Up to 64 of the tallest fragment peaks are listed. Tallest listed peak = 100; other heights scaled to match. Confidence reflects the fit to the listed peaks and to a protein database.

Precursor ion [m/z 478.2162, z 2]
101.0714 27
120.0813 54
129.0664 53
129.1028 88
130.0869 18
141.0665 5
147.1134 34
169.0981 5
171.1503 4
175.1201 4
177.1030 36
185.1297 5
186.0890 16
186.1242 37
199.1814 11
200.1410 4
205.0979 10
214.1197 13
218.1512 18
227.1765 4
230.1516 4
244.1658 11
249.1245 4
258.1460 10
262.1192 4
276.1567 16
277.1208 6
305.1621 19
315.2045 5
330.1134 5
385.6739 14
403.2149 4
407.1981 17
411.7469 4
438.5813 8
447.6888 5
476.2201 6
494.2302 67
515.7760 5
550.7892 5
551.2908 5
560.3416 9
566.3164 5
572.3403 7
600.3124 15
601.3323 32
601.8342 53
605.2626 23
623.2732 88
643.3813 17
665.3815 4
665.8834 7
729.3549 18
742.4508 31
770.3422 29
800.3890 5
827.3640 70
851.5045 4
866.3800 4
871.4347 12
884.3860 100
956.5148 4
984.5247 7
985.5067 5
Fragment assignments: 147.1134 y1; 276.1567 y2; 407.1981 y3; 494.2302 y4; 623.2732 y5; 770.3422 y6; 385.6739 y6^2; 827.3640 y7; 884.3860 y8; 129.0664 b2; 186.0890 b3; 129.1028 y1-18; 130.0869 y1-17; 258.1460 y2-18; 476.2201 y4-18; 605.2626 y5-18; 866.3800 y8-18; 101.0714 a2; 177.1030 int GF-28; 205.0979 int GF; 249.1245 int FE-28; 262.1192 int GGF; 277.1208 int FE; 120.0813 imm F
Peptide: AGGFESMEK
Match confidence: 99%
Formula: C40H62N10O15S
Intensity explained: 65%
Bonds covered: 8 of 8
Protein: Trigger factor (tig, Q72CE9)
Protein's organism: Nitratidesulfovibrio vulgaris
Observed mass: 954.418 Da
Order taken from the database: none
Probable second peptide in the scan: NVVASGLAPK, charge 2, m/z 478.28; its peaks: 214.1197 b2; 244.1658 y2; 315.2045 y3; 572.3403 y6; 643.3813 y7; 742.4508 y8

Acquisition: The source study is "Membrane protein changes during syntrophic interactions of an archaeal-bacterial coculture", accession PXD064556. The study's record names Nitratidesulfovibrio vulgaris str. Hildenborough and Methanococcus maripaludis S2. Experimental condition: material: whole cells; medium: CCMA medium, anaerobic, 37 °C; time: stationary phase. Enzyme used for proteolysis: trypsin. Data were collected with HCD fragmentation on Orbitrap Exploris 480.